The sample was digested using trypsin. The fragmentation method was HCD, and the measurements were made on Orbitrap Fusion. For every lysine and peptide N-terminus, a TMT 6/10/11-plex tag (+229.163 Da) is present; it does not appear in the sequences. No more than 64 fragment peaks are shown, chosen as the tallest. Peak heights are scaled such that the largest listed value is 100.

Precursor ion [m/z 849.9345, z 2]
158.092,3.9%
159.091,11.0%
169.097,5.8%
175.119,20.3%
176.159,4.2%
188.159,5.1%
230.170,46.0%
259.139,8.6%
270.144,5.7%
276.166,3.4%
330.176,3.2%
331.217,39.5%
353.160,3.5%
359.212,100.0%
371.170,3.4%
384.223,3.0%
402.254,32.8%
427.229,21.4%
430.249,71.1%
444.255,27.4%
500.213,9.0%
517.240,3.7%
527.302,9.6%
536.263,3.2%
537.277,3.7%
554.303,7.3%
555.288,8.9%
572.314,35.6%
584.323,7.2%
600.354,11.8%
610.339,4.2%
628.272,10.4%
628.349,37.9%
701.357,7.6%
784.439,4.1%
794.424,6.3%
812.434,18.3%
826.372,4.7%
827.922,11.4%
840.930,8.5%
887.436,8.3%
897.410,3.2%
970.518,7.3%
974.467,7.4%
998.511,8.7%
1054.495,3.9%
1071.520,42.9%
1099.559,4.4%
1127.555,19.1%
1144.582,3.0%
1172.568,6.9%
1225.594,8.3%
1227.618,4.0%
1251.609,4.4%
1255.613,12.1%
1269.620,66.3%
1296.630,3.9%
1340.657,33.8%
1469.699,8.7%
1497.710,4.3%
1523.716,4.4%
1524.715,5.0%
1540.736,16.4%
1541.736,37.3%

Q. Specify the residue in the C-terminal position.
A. R (arginine).

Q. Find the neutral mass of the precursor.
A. Mass (neutral) 1697.854 Da, computed as (m/z − 1.00728) × 2.

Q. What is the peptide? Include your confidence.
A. EAPTPSWEQPATR
Confidence: firm

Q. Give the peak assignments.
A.
  158.09 y1-NH3
  159.09 immonium W
  169.10 AP internal
  175.12 y1
  230.17 tag ion
  259.14 y2-NH3
  270.14 APT internal
  276.17 y2
  330.18 y3-NH3
  331.22 a1
  353.16 PSW-H2O internal
  359.21 b1
  371.17 PSW internal
  402.25 a2
  427.23 y4-NH3
  430.25 b2
  444.26 y4
  500.21 PSWE internal
  527.30 b3
  536.26 y9 2+
  554.30 y5-H2O
  555.29 y5-NH3
  572.31 y5
  600.35 a4
  610.34 b4-H2O
  628.27 PSWEQ internal
  628.35 b4
  701.36 y6
  784.44 a6
  794.42 b6-H2O
  812.43 b6
  840.93 precursor-H2O 2+
  887.44 y7
  970.52 a7
  974.47 y8
  998.51 b7
  1054.50 y9-NH3
  1071.52 y9
  1099.56 a8
  1127.56 b8
  1172.57 y10
  1227.62 a9
  1251.61 y11-H2O
  1255.61 b9
  1269.62 y11
  1340.66 y12

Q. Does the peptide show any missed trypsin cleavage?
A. It has none.

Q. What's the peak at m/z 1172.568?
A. The peak at m/z 1172.568 belongs to y10, i.e. the last 10 residues (TPSWEQPATR), charge 1+.